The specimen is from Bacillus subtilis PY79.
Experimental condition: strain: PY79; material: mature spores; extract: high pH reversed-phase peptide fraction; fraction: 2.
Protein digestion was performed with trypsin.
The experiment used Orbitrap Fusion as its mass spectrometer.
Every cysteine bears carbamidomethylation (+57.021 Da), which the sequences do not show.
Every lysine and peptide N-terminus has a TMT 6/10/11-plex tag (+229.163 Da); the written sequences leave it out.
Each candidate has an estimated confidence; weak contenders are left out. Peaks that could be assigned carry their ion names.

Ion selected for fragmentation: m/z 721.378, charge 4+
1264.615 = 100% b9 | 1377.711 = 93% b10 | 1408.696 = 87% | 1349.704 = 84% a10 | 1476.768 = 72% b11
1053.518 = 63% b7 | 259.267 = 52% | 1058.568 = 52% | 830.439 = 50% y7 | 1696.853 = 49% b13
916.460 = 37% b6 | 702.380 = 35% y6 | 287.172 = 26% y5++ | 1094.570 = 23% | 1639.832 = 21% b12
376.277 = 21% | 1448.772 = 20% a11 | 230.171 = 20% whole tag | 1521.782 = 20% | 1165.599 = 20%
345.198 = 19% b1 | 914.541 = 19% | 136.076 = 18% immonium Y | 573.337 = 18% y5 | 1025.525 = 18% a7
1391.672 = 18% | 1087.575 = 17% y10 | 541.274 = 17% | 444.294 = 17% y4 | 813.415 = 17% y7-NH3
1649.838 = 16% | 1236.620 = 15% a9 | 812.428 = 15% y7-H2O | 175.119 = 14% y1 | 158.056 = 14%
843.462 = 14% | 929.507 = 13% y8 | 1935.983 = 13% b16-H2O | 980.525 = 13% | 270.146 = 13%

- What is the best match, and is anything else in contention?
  {"N(deam)LQNTDHPNIVYGVGTVQEEVGLR": "98%"}

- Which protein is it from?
  Putative aminopeptidase YsdC (ysdC, P94521), residues 196 to 219.

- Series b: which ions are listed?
  b1, b6, b7, b9, b10, b11, b12 and b13.

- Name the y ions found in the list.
  y1, y4, y5, y6, y7, y8 and y10.

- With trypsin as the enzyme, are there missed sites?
  Zero missed sites.